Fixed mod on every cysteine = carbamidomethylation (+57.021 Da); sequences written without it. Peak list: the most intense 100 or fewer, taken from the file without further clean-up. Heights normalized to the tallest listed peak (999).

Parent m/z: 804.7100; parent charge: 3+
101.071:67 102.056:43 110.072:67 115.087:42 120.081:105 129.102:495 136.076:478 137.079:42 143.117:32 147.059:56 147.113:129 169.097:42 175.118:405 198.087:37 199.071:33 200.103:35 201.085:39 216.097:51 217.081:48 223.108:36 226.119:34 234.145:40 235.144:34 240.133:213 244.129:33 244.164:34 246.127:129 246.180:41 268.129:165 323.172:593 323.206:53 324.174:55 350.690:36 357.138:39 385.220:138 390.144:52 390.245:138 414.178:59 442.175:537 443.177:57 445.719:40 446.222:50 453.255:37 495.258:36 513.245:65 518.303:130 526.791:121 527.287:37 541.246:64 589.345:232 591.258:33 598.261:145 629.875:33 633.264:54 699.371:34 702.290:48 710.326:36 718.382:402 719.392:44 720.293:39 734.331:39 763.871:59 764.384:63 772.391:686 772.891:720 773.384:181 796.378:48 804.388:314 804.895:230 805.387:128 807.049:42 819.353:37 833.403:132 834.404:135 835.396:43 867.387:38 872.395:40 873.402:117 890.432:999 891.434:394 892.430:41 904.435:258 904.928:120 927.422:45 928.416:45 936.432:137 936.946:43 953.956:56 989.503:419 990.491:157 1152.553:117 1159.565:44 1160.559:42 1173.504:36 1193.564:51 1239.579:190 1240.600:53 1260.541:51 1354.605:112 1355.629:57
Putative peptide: [+42.0106]-QGVMVGMGQKDSYVGDEAQSKR, 0.90
Chemical formula: C99H162N30O36S2
Error: -5.3 ppm
Intensity explained: 37%
Ion assignments:
- 890.43: y8
- 136.08: immonium Y
- 989.50: y9
- 175.12: y1
- 718.38: y6
- 891.43: y8 M+1
- 589.35: y5
- 1239.58: y11
- 390.25: y3
- 834.40: y15(2+)
- 833.40: y7
- 518.30: y4
- 1152.55: y10
- 873.40: y8-17
- 1354.61: y12
- 101.07: immonium Q
- 928.42: y17(2+)
- 719.39: y6 M+1
- 102.06: immonium E
- 137.08: immonium Y M+1
- 892.43: y8 M+2
- 445.72: y8(2+)
- 350.69: y6-18(2+)
- 495.26: y9(2+)
- 200.10: a2

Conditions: Source species: Homo sapiens. Conditions of this sample: strain: HUVEC (primary human umbilical vein endothelial cells); material: endothelial cells; treatment: interleukin 1-beta; extract: nuclear protein fraction; method: label-free DDA, Q Exactive. Fragmentation = HCD.